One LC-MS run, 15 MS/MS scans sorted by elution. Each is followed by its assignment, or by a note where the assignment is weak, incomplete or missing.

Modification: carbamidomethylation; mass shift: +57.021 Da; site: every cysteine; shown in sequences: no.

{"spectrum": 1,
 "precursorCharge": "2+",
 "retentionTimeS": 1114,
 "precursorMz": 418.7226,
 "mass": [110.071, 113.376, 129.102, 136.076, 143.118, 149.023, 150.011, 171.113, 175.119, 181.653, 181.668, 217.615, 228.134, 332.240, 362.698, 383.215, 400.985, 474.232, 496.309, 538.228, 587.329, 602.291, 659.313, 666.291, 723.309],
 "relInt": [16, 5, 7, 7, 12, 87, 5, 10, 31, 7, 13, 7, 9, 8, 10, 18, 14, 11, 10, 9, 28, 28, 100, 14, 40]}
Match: unassigned

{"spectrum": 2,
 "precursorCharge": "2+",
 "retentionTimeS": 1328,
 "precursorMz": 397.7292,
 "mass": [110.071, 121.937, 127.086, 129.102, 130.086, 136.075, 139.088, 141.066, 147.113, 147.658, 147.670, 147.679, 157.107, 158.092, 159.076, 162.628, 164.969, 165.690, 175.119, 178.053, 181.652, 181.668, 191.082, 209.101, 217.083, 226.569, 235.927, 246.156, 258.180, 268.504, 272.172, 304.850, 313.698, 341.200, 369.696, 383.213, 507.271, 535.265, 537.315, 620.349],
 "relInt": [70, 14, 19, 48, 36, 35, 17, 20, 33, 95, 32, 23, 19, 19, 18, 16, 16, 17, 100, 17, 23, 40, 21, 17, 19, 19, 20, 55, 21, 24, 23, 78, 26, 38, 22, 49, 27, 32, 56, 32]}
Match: unknown

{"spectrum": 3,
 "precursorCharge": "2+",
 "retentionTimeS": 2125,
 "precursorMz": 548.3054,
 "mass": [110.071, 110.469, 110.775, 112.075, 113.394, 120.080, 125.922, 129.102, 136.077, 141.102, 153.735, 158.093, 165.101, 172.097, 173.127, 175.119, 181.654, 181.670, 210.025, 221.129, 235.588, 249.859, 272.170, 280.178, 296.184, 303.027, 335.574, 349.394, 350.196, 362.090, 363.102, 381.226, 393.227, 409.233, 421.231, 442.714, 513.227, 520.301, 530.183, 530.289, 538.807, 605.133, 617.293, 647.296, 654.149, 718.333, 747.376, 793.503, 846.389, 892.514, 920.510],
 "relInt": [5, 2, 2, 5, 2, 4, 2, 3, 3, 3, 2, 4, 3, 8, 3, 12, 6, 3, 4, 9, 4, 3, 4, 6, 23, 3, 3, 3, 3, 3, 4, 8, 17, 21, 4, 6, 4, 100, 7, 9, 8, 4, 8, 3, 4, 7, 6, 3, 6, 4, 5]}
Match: none found

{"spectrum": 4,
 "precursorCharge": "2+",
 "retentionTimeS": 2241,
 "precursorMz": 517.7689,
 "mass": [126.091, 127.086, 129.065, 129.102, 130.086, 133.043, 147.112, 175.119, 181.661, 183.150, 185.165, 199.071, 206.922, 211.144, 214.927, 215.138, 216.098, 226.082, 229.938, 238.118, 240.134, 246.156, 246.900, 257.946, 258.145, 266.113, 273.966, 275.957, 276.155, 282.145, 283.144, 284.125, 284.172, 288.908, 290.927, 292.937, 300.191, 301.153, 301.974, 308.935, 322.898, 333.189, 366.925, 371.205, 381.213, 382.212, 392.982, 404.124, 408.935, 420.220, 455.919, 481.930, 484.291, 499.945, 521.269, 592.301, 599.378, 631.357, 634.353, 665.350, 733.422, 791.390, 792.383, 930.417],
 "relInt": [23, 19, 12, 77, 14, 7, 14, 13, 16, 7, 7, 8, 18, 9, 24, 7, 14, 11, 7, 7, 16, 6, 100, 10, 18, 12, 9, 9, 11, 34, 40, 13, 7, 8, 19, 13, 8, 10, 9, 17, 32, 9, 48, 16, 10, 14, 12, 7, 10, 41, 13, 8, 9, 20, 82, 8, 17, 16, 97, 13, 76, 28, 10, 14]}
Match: no reliable match
Seems to contain ions of: NECFLSHK [z=2] - y(1) 147.112, y(2) 284.172, y(3) 371.205, b(3) 404.124, y(4) 484.291, y(5) 631.357, y(6) 791.390

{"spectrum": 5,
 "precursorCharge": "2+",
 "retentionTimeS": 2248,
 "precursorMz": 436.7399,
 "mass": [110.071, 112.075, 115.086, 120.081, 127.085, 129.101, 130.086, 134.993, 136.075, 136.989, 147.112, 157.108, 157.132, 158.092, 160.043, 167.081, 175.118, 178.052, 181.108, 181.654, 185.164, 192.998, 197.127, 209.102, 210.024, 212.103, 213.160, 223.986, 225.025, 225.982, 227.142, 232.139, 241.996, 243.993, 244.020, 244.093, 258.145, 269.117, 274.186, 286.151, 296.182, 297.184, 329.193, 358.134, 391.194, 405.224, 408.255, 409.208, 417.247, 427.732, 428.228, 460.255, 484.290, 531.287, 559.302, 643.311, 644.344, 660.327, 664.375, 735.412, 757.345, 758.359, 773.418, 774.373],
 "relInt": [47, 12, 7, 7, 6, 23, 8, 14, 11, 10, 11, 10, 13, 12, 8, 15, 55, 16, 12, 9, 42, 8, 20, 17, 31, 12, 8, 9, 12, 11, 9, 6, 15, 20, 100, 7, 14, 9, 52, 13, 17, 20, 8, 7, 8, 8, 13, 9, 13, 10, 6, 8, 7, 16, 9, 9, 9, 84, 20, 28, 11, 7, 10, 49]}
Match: no peptide assigned

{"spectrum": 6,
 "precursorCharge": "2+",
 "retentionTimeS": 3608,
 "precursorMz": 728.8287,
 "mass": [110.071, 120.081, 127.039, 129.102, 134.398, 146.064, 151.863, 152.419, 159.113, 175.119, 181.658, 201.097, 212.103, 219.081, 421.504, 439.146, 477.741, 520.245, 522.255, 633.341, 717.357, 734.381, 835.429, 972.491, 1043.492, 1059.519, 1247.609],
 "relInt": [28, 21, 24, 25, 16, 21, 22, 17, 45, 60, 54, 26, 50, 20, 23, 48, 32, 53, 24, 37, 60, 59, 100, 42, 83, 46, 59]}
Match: no reliable match

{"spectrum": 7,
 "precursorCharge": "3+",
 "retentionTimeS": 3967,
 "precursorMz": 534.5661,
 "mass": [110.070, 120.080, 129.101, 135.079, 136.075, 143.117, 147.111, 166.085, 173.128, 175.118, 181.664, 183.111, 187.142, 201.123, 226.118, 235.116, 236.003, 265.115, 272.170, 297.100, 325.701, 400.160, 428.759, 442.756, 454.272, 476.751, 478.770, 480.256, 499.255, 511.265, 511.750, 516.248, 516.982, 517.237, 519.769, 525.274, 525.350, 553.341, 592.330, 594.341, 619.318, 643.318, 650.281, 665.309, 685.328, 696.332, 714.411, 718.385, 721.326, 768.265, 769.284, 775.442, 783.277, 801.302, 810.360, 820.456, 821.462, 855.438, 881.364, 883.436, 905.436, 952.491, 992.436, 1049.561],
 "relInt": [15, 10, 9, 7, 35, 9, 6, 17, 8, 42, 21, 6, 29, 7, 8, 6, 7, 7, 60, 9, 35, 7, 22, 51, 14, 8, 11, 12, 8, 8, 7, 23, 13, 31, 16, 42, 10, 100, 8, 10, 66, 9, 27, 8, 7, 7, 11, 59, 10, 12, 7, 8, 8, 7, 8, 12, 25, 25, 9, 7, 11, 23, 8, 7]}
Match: not identified

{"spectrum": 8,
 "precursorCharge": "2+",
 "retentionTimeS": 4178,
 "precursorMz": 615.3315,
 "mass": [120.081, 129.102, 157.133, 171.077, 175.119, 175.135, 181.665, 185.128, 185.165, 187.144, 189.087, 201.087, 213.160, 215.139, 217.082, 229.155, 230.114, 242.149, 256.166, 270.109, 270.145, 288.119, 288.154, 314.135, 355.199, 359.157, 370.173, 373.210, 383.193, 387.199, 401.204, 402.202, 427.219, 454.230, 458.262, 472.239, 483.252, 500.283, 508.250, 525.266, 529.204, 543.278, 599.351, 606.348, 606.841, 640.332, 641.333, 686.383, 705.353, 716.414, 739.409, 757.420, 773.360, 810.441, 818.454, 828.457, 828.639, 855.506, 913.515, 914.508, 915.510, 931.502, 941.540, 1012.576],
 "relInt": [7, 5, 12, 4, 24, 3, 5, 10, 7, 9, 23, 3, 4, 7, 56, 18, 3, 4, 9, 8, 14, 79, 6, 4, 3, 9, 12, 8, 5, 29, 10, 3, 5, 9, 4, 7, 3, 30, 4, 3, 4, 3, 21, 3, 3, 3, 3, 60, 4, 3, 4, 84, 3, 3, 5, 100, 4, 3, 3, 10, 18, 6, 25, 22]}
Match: SEALAASVLPDR picked at isotope +1, probability 90%
Monoisotopic mass: 1227.6459 Da | Intensity explained: 78%
Marked peaks:
m/z 157.133: int(AL-CO)
m/z 175.119: y(1)
m/z 185.128: int(AL)
m/z 185.165: int(VL-CO)
m/z 189.087: a(2)
m/z 201.087: int(EA)
m/z 213.160: int(VL)
m/z 217.082: b(2)
m/z 230.114: int(AAS)
m/z 256.166: int(ALA)
m/z 270.109: b(3)-H2O
m/z 288.119: b(3)
m/z 370.173: y(3)-NH3
m/z 373.210: a(4)
m/z 383.193: b(4)-H2O
m/z 387.199: y(3)
m/z 401.204: b(4)
m/z 454.230: b(5)-H2O
m/z 472.239: b(5)
m/z 483.252: y(4)-NH3
m/z 500.283: y(4)
m/z 525.266: b(6)-H2O
m/z 543.278: b(6)
m/z 599.351: y(5)
m/z 686.383: y(6)
m/z 739.409: y(7)-H2O
m/z 757.420: y(7)
m/z 810.441: y(8)-H2O
m/z 828.457: y(8)
m/z 941.540: y(9)
m/z 1012.576: y(10)

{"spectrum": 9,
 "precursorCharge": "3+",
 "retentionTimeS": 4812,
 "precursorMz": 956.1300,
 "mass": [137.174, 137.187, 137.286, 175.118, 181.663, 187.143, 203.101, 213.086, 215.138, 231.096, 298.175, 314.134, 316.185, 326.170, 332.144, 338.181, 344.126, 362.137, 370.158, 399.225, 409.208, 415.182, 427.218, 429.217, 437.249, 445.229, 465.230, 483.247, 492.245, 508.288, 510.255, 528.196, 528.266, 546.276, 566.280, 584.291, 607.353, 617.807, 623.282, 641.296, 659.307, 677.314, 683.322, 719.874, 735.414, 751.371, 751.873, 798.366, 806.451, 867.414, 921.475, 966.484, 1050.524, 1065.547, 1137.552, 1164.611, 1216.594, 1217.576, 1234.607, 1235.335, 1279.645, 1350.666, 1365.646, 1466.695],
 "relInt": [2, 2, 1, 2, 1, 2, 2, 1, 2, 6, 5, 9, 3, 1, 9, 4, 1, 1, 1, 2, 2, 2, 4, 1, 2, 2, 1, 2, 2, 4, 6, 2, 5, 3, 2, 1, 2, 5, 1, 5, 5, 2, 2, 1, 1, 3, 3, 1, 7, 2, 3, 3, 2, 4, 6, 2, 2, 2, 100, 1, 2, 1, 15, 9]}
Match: unidentified
Seems to contain ions of: TETLTMPSEDAQVAVYR [z=2] - y(1) 175.118, b(2) 231.096, b(3) 332.144, y(2) 338.181, y(3) 437.249, b(4) 445.229, y(4) 508.288, b(5) 546.276, y(5) 607.353, b(6) 677.314, y(6) 735.414, y(7) 806.451, y(8) 921.475, y(9) 1050.524, y(10) 1137.552, y(11) 1234.607, y(12) 1365.646, y(13) 1466.695

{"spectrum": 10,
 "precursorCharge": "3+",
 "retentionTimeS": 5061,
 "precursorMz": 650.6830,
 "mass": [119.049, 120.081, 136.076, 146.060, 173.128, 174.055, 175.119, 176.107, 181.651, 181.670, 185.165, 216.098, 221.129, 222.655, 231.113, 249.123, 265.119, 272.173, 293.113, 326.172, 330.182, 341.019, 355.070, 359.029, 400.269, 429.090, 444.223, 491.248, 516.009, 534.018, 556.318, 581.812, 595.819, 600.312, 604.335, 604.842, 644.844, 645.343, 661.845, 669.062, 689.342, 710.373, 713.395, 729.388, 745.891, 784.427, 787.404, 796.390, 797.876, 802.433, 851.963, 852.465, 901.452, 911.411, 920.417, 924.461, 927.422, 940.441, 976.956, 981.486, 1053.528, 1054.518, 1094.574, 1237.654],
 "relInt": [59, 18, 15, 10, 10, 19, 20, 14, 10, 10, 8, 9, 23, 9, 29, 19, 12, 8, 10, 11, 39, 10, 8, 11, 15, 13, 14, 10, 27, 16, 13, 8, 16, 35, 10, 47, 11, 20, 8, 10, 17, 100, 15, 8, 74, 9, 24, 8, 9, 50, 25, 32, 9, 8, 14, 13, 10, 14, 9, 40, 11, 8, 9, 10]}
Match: VRQPGGDTELLAIGVPGDR, probability 90%
Monoisotopic mass: 1949.0330 Da | Mass error: -3.0 ppm | Intensity explained: 16% | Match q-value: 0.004 | Source protein: Proline--tRNA ligase (proS, P9WFT9) | Residues: 294-312
Marked peaks:
m/z 120.081: b(2)-NH3++
m/z 175.119: y(1)
m/z 444.223: y(4)
m/z 600.312: y(6)
m/z 713.395: y(7)
m/z 784.427: y(8)
m/z 802.433: b(16)++
m/z 940.441: b(9)
m/z 1053.528: b(10)
m/z 1237.654: b(12)
Likely co-fragmented peptide: FTVIAPDLLGHGQSDKPR [z=3] - b(2) 249.123, y(2) 272.173, y(3) 400.269, y(7) 787.404, y(8) 924.461, y(9) 981.486, y(10) 1094.574

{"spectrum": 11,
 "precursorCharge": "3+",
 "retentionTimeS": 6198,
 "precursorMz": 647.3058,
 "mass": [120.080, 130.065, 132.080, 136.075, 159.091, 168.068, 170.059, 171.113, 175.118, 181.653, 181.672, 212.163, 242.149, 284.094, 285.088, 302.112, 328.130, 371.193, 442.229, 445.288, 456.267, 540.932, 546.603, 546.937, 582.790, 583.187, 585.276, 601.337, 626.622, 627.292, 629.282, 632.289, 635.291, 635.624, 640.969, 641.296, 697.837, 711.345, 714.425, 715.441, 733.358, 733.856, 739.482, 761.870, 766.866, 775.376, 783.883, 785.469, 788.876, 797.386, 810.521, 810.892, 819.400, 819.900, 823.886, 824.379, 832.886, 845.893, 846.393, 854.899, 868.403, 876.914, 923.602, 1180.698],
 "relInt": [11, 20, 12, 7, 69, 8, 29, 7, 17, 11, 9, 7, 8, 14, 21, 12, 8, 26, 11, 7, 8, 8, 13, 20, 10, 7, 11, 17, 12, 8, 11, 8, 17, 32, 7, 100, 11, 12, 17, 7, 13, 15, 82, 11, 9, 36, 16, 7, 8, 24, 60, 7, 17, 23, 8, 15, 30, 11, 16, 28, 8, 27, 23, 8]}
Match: no reliable match

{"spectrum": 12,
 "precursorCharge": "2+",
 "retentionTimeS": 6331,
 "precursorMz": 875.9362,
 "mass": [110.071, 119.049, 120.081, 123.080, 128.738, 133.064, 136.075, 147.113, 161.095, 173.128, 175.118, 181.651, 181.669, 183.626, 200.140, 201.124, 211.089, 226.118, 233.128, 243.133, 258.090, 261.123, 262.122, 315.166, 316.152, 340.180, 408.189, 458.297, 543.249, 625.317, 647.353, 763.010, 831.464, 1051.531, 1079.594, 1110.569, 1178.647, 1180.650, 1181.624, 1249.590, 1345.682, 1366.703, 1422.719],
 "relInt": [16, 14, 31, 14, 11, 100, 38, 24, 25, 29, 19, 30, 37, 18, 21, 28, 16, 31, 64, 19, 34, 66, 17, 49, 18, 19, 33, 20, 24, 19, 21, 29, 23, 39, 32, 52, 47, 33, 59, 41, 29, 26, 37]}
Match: no reliable match

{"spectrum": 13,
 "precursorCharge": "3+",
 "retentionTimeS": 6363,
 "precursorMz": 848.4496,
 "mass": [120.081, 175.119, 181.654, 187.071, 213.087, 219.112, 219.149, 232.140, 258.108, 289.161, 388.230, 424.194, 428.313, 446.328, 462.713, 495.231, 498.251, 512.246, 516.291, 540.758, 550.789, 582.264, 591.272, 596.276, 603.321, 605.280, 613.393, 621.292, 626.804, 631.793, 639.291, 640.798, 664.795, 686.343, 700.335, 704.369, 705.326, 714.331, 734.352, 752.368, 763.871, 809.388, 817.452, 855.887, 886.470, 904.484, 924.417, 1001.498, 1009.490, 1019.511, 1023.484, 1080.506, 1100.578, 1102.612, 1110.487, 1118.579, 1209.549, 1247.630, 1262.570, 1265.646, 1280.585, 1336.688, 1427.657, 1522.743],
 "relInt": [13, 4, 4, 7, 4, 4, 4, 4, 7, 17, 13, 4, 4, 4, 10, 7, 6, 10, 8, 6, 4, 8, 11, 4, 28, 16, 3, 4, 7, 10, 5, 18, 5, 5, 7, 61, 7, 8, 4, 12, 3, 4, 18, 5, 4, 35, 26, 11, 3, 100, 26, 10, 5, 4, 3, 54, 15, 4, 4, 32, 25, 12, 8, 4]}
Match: none found
Seems to contain ions of: GTHQASGLGDVGEAFVDSLTSQVGGR [z=3] - y(1) 175.119, y(2) 232.140, y(3) 289.161, y(4) 388.230, b(4) 424.194, b(5) 495.231, y(5) 516.291, b(6) 582.264, y(6) 603.321, y(7) 704.369, b(8) 752.368, b(9) 809.388, y(8) 817.452, y(9) 904.484, b(10) 924.417, y(10) 1019.511, b(11) 1023.484, b(12) 1080.506, y(11) 1118.579, b(13) 1209.549, y(12) 1265.646, b(14) 1280.585, y(13) 1336.688, b(15) 1427.657, y(15) 1522.743

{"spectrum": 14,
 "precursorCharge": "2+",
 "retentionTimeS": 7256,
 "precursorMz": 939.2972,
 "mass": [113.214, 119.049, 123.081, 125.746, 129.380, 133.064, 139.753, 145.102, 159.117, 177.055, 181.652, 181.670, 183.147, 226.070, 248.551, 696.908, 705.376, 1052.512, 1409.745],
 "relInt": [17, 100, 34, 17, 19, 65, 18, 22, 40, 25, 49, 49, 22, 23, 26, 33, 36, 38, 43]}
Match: no confident match

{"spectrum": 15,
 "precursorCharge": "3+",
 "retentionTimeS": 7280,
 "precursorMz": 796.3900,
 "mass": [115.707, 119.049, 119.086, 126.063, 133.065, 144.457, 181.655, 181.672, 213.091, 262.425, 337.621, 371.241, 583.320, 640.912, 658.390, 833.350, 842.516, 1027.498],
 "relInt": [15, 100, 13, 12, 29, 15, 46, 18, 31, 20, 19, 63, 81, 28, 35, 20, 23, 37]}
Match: no reliable match

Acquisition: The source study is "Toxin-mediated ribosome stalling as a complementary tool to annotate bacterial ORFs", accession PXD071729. Taxonomy: Mycobacterium tuberculosis H37Rv. Proteins were cut into peptides with trypsin. The spectra were recorded on Orbitrap Eclipse.